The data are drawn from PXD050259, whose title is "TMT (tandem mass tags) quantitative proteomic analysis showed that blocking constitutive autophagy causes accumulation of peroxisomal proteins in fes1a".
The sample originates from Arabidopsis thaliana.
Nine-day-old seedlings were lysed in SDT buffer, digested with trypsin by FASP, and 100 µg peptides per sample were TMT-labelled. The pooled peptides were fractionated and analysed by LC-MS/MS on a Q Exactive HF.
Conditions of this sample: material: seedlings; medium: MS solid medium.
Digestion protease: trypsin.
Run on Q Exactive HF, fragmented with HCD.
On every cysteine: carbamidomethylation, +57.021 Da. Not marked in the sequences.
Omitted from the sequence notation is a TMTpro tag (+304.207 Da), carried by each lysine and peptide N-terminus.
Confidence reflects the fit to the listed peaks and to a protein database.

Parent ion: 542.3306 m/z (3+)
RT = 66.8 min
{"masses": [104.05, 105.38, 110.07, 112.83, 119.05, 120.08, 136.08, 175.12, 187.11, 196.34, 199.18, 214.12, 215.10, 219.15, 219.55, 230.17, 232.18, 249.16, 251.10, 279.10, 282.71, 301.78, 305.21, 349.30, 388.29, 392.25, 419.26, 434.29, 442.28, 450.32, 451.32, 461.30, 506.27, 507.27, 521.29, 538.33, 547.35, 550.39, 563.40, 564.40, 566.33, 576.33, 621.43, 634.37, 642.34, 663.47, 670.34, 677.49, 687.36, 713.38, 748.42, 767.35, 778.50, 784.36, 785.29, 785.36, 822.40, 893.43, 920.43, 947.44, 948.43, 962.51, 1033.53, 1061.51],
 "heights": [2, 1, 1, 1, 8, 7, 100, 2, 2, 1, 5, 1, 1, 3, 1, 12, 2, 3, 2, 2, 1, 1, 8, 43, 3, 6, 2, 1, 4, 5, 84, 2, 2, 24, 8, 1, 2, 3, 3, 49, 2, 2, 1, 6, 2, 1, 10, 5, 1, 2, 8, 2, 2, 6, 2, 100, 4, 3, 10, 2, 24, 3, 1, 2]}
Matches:
1. SEINVDVLK: confident, 99%
Modified residues: only the fixed ones; Chemical formula: C60[13C]14H127N13[15N]4O22; Share of listed intensity explained: 29%; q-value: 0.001; Neutral mass: 1623.970 Da
Marked peaks:
| m/z | ion |
|---|---|
| 451.32 | y1 |
| 564.40 | y2 |
| 282.71 | y2^2 |
| 663.47 | y3 |
| 778.50 | y4 |
| 392.25 | b1 |
| 521.29 | b2 |
| 634.37 | b3 |
| 748.42 | b4 |
| 962.51 | b6 |
| 434.29 | y1-NH3 |
| 305.21 | intact tag |
Likely co-fragmented peptide: VDGMDALAVK, charge 3, m/z 542.99; its peaks: y2 550.39, b3 576.33, y3 621.43, b5 822.40, b6 893.43